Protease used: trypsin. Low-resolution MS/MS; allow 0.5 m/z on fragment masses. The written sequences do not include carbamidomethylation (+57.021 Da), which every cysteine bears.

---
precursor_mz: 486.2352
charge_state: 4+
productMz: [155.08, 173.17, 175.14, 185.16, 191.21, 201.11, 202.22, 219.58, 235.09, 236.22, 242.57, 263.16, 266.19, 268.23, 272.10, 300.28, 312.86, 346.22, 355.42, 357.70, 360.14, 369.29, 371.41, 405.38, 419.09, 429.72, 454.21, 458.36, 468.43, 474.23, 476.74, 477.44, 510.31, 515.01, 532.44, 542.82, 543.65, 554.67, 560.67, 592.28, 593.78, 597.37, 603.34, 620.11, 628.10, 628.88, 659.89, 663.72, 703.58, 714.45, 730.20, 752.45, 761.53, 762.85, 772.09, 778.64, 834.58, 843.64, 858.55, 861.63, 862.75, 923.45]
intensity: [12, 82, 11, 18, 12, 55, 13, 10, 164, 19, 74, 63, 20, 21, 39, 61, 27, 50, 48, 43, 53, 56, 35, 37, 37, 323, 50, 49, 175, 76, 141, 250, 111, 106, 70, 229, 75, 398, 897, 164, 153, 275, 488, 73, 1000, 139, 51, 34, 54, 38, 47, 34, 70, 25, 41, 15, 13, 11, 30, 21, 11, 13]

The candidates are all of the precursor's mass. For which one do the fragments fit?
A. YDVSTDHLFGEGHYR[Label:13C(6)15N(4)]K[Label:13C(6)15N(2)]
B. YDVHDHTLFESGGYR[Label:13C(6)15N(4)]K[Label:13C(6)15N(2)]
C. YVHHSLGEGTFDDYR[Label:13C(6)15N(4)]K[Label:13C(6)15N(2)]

YVHHSLGEGTFDDYR[Label:13C(6)15N(4)]K[Label:13C(6)15N(2)], option C.

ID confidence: firm
Interpreted peaks: 560.67 = y14^3, 603.34 = y10^2, 235.09 = a2, 593.78 = y15^3, 510.31 = y8^2, 515.01 = y13^3, 263.16 = b2, 300.28 = y4^2, 369.29 = b6^2, 703.58 = y12^2, 659.89 = y11^2, 357.70 = y5^2, 772.09 = y13^2, 714.45 = y5, 923.45 = b8